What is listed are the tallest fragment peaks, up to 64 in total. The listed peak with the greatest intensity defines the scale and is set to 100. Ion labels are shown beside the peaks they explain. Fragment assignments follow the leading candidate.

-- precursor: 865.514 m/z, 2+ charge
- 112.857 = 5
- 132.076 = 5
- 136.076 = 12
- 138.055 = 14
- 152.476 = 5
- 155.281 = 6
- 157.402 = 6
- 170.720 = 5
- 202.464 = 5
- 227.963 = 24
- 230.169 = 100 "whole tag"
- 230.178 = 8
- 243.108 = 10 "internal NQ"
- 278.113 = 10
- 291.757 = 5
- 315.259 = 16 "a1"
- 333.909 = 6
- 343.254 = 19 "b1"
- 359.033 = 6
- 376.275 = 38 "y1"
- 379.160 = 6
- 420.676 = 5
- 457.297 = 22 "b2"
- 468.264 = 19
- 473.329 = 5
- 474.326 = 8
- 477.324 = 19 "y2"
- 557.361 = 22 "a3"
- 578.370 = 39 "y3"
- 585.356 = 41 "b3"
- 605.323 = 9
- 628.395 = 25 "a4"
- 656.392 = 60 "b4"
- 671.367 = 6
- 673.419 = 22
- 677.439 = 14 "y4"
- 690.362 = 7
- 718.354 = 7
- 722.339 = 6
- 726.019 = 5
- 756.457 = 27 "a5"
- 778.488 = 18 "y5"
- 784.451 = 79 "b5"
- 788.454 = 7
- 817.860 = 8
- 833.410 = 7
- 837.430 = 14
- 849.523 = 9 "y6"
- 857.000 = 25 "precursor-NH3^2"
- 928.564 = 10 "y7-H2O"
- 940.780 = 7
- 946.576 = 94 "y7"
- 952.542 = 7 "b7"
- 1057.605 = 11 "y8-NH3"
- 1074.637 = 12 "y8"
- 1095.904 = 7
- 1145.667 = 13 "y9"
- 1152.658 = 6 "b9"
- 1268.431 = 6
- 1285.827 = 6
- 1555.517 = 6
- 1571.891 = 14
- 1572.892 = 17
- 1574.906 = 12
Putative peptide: [TMT6plex]-LNQAQPATVTTK[TMT6plex], firm, 99%
Modifications: a TMT 6/10/11-plex tag on the N-terminus and a TMT 6/10/11-plex tag on K12 | Formula: C70[13C]8H134N18[15N]2O23 | Backbone bonds with an ion: 11 of 11 | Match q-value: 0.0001 | Protein: Eukaryotic translation initiation factor 6 (eIF6, P56538) | Location: 224-235 | Observed mass: 1729.013 Da | Order not shown by the fragments: none

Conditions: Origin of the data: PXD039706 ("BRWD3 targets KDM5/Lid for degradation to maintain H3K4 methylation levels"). Organism: Drosophila melanogaster. Recorded for this sample: material: embryos; time: 18-24 h after egg laying; extract: anti-HA immunoprecipitation; mixed conditions: BRWD3-HA IP and Oregon-R control IP, 3 replicates each. The digest was prepared with trypsin. Run on Orbitrap Fusion, fragmented with HCD.